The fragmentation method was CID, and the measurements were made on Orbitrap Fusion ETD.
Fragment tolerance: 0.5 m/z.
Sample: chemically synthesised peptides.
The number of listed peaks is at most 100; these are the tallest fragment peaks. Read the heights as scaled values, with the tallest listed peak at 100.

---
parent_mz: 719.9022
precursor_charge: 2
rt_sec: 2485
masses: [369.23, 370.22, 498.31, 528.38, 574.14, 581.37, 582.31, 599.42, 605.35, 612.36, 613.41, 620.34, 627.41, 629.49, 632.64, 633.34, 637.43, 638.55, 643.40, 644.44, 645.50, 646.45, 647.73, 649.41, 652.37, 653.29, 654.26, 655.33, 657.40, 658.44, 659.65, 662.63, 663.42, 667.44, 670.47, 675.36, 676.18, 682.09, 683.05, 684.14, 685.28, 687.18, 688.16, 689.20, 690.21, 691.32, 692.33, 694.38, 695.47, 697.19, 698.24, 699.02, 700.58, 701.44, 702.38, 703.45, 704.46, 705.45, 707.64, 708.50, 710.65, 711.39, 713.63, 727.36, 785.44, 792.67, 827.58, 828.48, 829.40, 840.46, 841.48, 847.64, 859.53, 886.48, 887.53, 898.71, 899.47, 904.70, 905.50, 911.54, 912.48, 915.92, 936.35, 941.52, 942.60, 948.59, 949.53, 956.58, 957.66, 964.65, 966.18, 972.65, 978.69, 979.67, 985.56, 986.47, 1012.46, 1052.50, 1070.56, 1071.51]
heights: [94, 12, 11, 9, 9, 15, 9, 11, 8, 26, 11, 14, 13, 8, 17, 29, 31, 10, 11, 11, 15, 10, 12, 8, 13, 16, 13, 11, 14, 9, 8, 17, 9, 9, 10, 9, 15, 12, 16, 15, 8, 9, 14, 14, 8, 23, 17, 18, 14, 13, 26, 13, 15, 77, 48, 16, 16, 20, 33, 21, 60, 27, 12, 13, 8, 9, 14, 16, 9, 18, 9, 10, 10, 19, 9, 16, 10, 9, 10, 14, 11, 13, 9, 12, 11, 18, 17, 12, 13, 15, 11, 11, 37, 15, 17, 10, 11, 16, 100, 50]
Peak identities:
ion	m/z
y3	369.23
y4	498.31
y6	612.36
y7	727.36
y8	840.46
y9	911.54
y10	1012.46
b5	528.38
b6	599.42
b8	827.58
b10	941.52
b11	1070.56
b6-H2O	581.37
precursor-H2O²⁺	710.65
y3 iso1	370.22
y6 iso1	613.41
y8 iso1	841.48
b11 iso1	1071.51
Proposed peptide: TLVLTALDGGEPPR
Posterior probability: 0.99
Modifications: none
Calculated mass: 1437.7827 Da
Error: +4.9 ppm
Share of listed intensity explained: 28%
Bonds covered: 7 of 13
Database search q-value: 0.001
Termini: one end was not made by the enzyme